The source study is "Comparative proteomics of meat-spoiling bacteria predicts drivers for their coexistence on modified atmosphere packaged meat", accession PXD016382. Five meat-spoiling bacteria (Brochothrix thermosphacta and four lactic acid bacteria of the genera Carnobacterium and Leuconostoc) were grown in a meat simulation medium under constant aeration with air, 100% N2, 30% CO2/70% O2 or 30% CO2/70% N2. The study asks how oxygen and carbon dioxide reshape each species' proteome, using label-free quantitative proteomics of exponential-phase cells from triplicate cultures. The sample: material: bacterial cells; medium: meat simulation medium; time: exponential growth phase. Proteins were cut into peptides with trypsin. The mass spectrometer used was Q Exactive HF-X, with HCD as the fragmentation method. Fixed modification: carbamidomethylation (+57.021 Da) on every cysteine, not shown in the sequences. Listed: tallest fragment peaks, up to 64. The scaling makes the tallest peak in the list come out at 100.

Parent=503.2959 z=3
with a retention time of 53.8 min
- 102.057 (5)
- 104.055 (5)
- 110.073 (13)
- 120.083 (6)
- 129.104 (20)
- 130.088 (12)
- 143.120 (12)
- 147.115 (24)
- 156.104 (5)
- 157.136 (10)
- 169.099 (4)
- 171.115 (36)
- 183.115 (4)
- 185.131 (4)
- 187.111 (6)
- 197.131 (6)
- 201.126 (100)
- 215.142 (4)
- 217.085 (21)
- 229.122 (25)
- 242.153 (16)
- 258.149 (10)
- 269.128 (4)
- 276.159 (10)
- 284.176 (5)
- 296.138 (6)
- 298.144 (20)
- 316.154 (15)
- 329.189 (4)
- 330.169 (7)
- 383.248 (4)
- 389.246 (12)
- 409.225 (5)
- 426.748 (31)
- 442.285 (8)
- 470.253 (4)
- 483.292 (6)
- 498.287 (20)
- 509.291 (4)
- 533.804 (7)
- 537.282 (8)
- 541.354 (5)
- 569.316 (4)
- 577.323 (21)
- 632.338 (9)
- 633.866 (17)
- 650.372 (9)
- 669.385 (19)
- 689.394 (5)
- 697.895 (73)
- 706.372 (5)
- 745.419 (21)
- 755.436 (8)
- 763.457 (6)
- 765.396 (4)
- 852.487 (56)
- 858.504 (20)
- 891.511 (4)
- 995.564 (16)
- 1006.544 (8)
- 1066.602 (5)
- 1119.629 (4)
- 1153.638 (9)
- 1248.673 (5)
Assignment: LGALSAHLLQDLEK (secure)
Elemental formula: C67H114N18O21
Theoretical neutral mass: 1506.8406 Da
Error: +16.7 ppm
Intensity explained: 68%
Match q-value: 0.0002
From protein: DNA topoisomerase 4 subunit A (parC, A0A1D2L5Y2)
Residues: 126-139
Organism: Brochothrix thermosphacta
Order not shown by the fragments: Q10-D11
Peak labels:
- 102.057 (5) [imm. E]
- 104.055 (5) [unknown]
- 110.073 (13) [imm. H]
- 120.083 (6) [unknown]
- 129.104 (20) [y1-H2O+]
- 130.088 (12) [y1-NH3+]
- 143.120 (12) [a2+]
- 147.115 (24) [y1+]
- 156.104 (5) [unknown]
- 157.136 (10) [internal AL-CO]
- 169.099 (4) [unknown]
- 171.115 (36) [b2+]
- 183.115 (4) [internal LS-H2O]
- 185.131 (4) [internal AL]
- 187.111 (6) [unknown]
- 197.131 (6) [unknown]
- 201.126 (100) [internal LS]
- 215.142 (4) [unknown]
- 217.085 (21) [unknown]
- 229.122 (25) [internal DL]
- 242.153 (16) [b3+]
- 258.149 (10) [y2-H2O+]
- 269.128 (4) [unknown]
- 276.159 (10) [y2+]
- 284.176 (5) [unknown]
- 296.138 (6) [internal SAH]
- 298.144 (20) [unknown]
- 316.154 (15) [unknown]
- 329.189 (4) [internal GALS]
- 330.169 (7) [unknown]
- 383.248 (4) [unknown]
- 389.246 (12) [y3+]
- 409.225 (5) [internal LSAH]
- 426.748 (31) [unknown]
- 442.285 (8) [unknown]
- 470.253 (4) [unknown]
- 483.292 (6) [unknown]
- 498.287 (20) [y8++]
- 509.291 (4) [unknown]
- 533.804 (7) [y9++]
- 537.282 (8) [unknown]
- 541.354 (5) [unknown]
- 569.316 (4) [unknown]
- 577.323 (21) [y10++]
- 632.338 (9) [y5+]
- 633.866 (17) [y11++]
- 650.372 (9) [b7+]
- 669.385 (19) [y12++]
- 689.394 (5) [unknown]
- 697.895 (73) [y13++]
- 706.372 (5) [unknown]
- 745.419 (21) [y6+]
- 755.436 (8) [unknown]
- 763.457 (6) [b8+]
- 765.396 (4) [unknown]
- 852.487 (56) [unknown]
- 858.504 (20) [y7+]
- 891.511 (4) [unknown]
- 995.564 (16) [y8+]
- 1006.544 (8) [unknown]
- 1066.602 (5) [y9+]
- 1119.629 (4) [b11+]
- 1153.638 (9) [y10+]
- 1248.673 (5) [unknown]